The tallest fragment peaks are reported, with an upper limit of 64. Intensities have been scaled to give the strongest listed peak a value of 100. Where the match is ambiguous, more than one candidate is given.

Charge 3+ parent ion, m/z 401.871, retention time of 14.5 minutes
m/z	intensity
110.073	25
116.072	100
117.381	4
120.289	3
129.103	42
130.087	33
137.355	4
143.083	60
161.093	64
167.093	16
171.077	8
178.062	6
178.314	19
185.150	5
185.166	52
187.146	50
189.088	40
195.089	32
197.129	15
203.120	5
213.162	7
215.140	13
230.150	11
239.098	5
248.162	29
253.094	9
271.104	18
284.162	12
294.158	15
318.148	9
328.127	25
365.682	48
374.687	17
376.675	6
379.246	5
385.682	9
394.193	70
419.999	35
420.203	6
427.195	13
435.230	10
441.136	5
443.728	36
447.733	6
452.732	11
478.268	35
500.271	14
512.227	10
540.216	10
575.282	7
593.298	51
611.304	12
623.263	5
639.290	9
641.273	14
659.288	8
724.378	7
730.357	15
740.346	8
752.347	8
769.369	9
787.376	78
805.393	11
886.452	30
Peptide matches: {"[+42.0106]-M[+15.9949]KRHEM[+15.9949]VAK": "95%"}
Mods: acetylation on the N-terminus, oxidation on M1 and oxidation on M6 | Elemental formula: C49H86N16O15S2 | Intensity explained: 23% | Residues whose order the peaks leave open: M1-K2, M6-K9
Labelled peaks: y(5) 593.298, y(6)++ 365.682, y(1)-H2O 129.103, y(7)++ 443.728, y(1)-NH3 130.087, y(7) 886.452, imm(H) 110.073, y(6) 730.357, b(4) 611.304, b(2) 318.148, b(5) 740.346, y(5)-H2O 575.282

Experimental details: Digestion: trypsin. Instrument: Orbitrap Fusion Lumos (fragmentation by HCD).